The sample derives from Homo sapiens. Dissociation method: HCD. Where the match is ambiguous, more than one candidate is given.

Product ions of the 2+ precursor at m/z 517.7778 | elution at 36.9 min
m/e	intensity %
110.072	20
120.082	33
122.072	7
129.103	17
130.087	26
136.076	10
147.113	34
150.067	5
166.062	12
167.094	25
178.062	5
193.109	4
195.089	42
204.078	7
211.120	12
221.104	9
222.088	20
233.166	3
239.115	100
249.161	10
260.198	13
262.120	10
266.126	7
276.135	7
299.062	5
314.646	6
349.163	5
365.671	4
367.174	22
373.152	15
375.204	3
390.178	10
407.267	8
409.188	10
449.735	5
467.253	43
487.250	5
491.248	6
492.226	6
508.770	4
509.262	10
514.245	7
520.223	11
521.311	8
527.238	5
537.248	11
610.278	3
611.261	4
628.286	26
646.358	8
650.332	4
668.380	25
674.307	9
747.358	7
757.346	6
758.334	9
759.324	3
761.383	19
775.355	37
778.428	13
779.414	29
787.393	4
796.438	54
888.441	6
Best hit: THQFNFIK (0.99)
Mods: none; Chemical formula: C49H71N13O12; Monoisotopic mass: 1033.5345 Da; Observed mass: 1033.541 Da; Residues the ladder does not order: none
Marked peaks: 239.115 = b2, 796.438 = y6, 467.253 = y7(2+), 775.355 = b6, 147.113 = y1, 120.082 = F immonium, 779.414 = y6-NH3, 130.087 = y1-NH3, 628.286 = b5, 668.380 = y5, 367.174 = b3, 110.072 = H immonium, 129.103 = y1-H2O, 260.198 = y2, 211.120 = a2, 537.248 = internal QFNF, 262.120 = internal FN, 390.178 = internal QFN, 509.262 = precursor-NH3(2+), 409.188 = internal FNF, 221.104 = b2-H2O, 758.334 = b6-NH3, 521.311 = y4, 407.267 = y3, 276.135 = internal QF, 514.245 = b4, 266.126 = internal HQ, 747.358 = a6, 314.646 = b5(2+), 888.441 = b7, 757.346 = b6-H2O, 527.238 = internal HQFN, 349.163 = b3-H2O, 611.261 = b5-NH3, 508.770 = precursor-H2O(2+), 375.204 = internal NFI, 610.278 = b5-H2O